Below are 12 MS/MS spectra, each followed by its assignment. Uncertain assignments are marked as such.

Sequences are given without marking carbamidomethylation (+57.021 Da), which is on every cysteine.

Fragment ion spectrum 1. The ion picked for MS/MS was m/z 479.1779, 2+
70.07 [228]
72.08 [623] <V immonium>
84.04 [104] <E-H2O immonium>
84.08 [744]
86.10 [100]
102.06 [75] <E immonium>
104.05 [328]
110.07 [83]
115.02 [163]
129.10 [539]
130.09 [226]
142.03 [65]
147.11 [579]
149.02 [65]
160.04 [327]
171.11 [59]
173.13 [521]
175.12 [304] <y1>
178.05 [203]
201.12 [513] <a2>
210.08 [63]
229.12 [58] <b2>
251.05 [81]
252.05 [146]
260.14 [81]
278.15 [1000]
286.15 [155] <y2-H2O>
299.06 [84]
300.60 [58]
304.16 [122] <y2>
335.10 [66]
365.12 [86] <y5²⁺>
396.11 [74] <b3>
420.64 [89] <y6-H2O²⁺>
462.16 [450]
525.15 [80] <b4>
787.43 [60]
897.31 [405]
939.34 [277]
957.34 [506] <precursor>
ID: VEEEEER plus a calcium ion in place of two protons (+37.947 Da), site not determined
Estimated probability: 65%

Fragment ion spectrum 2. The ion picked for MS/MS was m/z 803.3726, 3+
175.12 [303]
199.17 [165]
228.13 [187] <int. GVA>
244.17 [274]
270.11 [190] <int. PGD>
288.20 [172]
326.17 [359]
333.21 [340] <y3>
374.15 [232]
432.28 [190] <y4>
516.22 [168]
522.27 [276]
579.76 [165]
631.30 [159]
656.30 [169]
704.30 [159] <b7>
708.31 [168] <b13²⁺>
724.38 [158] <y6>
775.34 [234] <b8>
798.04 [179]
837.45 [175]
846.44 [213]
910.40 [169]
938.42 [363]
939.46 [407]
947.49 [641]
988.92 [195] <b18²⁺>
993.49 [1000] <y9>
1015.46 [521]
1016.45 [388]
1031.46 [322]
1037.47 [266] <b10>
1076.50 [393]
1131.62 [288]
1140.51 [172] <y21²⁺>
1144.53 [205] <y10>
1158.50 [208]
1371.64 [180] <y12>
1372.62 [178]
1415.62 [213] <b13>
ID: KDGSCGVAYVVQEPGDYEVSVK + a sodium ion in place of a proton (+21.982 Da) (site open)
Estimated probability: 40%

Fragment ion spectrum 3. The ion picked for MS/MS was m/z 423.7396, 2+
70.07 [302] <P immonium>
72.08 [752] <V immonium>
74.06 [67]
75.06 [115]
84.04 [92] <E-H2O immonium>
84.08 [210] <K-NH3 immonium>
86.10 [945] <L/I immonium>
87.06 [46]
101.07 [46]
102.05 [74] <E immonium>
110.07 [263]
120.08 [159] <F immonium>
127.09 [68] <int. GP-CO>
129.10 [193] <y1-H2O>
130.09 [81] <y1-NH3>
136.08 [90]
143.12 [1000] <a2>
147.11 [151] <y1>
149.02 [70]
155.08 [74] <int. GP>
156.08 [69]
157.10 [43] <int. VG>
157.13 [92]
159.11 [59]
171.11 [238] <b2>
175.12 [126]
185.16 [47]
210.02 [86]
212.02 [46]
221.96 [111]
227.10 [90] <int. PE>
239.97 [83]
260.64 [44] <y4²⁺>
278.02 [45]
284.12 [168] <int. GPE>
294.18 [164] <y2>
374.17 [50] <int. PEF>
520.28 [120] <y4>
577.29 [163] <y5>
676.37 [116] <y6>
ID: GIVGPEFK
Estimated probability: 99%

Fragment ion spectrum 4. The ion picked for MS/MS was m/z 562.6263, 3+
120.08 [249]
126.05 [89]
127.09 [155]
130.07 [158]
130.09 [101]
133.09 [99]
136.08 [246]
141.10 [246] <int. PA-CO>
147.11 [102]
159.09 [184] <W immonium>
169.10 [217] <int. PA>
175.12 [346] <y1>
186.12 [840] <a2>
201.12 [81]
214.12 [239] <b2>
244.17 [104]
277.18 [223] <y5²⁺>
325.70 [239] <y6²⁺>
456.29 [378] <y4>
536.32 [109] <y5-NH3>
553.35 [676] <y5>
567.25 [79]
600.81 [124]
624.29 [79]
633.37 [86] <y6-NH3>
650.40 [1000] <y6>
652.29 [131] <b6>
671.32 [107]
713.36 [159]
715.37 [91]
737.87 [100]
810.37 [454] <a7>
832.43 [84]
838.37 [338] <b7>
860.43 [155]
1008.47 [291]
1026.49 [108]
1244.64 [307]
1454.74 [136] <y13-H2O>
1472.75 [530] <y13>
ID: NVLDTSWPTPPPALR and a sodium ion in place of a proton (+21.982 Da), position not fixed by the fragments
Estimated probability: 90%

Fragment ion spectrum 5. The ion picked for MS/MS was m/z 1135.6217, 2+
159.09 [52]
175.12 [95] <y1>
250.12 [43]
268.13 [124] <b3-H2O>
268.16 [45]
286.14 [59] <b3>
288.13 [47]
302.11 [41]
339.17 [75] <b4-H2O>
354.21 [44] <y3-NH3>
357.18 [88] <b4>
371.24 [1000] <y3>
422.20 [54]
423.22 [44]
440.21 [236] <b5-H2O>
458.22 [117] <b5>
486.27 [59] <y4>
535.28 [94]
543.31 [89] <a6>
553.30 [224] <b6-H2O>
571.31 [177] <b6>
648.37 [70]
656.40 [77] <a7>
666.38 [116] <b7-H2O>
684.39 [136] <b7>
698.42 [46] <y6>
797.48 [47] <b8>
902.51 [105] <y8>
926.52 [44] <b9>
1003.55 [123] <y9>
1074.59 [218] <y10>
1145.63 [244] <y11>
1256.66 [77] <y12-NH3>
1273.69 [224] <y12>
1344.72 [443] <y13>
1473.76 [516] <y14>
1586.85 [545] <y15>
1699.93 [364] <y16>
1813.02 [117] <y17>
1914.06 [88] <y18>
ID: PSTATLLLEAQAATGFLVDPVR
Estimated probability: 85%

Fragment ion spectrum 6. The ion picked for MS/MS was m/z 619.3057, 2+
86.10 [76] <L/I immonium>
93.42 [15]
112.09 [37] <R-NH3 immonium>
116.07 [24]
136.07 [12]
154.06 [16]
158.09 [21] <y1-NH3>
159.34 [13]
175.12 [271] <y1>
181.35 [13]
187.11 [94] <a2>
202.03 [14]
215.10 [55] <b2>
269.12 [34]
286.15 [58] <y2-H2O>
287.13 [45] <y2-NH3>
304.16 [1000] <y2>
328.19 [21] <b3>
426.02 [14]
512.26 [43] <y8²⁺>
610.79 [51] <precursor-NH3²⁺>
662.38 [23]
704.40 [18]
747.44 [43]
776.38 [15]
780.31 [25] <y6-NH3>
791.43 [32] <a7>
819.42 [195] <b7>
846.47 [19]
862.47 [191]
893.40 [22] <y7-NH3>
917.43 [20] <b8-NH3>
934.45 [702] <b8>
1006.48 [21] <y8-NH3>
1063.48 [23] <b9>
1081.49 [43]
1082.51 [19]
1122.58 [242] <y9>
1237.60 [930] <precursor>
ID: DVLLQVEDER + a sodium ion in place of a proton (+21.982 Da) (site open)
Estimated probability: 90%

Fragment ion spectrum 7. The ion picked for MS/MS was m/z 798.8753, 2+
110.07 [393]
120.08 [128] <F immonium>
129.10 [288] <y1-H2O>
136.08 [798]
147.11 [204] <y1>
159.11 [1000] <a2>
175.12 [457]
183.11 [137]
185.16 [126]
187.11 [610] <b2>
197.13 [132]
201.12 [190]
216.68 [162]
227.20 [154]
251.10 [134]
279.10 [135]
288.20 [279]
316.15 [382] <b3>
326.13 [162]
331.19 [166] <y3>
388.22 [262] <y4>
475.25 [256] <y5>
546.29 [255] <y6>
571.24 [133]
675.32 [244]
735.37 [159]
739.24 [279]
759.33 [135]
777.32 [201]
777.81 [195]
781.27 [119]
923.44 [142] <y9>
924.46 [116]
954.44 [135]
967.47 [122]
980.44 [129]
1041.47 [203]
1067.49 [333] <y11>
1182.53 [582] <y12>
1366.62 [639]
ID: SVEVDGSTFEASGPSK
Estimated probability: 99%

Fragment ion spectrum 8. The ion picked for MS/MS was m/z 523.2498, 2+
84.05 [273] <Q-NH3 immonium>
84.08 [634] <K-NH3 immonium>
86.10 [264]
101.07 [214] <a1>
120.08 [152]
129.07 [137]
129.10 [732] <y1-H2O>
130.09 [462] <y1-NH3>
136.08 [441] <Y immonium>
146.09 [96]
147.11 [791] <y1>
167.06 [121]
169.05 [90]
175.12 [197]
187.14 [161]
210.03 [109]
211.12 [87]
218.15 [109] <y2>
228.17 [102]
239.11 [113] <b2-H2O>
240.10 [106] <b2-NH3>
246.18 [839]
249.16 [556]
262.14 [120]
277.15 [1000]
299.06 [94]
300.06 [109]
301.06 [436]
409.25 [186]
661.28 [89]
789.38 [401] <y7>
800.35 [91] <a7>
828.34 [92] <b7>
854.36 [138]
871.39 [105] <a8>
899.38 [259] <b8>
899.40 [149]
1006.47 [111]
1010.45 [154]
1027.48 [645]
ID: QQYESVAAK with a sodium ion in place of a proton (+21.982 Da); the site is not settled
Estimated probability: 40%

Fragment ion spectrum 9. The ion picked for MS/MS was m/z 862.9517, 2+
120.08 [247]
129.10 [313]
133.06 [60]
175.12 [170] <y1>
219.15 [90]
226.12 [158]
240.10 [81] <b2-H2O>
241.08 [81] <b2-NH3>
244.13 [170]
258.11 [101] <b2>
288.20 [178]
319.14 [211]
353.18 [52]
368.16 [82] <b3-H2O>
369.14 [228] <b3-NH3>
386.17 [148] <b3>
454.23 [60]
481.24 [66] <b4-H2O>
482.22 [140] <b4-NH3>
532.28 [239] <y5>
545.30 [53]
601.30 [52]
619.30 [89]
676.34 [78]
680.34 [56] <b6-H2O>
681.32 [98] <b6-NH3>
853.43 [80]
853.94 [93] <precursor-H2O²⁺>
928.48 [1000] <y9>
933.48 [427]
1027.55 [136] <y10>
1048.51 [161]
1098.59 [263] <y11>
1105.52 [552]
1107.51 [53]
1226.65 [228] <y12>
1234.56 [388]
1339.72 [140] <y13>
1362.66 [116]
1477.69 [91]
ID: QEQIQAVPIAN[+0.9840]SQAAR
Estimated probability: 95%

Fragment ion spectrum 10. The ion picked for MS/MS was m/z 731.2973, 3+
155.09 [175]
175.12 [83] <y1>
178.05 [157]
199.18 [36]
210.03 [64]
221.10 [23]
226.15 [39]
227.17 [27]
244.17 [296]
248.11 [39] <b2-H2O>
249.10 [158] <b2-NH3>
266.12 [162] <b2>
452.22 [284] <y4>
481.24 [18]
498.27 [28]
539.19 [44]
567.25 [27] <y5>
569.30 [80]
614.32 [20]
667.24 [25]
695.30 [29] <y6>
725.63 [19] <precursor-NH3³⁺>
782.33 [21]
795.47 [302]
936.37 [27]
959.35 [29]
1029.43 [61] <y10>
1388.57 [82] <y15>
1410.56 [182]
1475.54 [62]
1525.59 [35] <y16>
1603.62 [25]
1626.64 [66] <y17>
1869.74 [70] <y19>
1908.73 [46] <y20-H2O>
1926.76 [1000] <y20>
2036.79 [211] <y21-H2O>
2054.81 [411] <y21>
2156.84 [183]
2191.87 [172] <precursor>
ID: HQGGWTDGGSASGGGYQDGGYR with a sodium ion in place of a proton (+21.982 Da) (unlocalised)
Estimated probability: 90%

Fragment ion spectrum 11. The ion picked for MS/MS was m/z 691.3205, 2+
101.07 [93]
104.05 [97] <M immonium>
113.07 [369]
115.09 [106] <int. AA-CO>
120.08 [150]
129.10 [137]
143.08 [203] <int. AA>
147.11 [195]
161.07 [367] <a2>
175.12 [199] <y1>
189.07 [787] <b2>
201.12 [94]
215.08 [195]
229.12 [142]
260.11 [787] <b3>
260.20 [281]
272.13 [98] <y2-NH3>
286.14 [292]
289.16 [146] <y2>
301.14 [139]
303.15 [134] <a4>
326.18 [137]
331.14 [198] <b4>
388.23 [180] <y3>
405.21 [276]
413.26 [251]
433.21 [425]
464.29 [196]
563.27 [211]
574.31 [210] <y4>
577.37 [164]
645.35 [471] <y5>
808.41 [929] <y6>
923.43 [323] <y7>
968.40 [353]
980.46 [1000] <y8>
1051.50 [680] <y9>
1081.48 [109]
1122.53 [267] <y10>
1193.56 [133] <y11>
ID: GMAAAGN[+0.9840]YAWVNR
Estimated probability: 99%

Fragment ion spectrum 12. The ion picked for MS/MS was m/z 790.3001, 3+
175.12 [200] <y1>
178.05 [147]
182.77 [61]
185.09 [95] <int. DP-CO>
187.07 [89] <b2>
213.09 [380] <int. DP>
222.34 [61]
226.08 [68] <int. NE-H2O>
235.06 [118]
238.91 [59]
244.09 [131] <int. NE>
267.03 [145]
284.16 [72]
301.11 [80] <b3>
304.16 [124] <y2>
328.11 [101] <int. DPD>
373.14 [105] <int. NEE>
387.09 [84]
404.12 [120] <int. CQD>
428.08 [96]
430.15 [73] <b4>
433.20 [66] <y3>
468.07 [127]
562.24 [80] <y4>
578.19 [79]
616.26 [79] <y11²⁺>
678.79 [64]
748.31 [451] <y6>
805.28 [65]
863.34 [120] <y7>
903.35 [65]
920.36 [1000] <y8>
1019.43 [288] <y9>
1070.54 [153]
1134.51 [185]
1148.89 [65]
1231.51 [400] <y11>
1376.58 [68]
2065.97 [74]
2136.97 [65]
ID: DANEESSCQDPDVGDGEEEER as its M+2 isotope
Estimated probability: 99%

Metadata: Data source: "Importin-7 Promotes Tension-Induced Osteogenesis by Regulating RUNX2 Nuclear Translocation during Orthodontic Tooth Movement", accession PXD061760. The specimen is from Rattus norvegicus. The study asks how the nuclear transport receptor importin-7 (IPO7) promotes tension-induced osteogenesis during orthodontic tooth movement. Rat bone marrow mesenchymal stem cells (BMSCs) under cyclic tensile strain were lysed, IPO7 was immunoprecipitated with an IgG control, and the co-precipitated proteins were identified by LC-MS/MS. The digestion used trypsin. These spectra were measured on Q Exactive. The peak lists were processed by MaxQuant, which moves fragments of known charge to their 1+ m/z.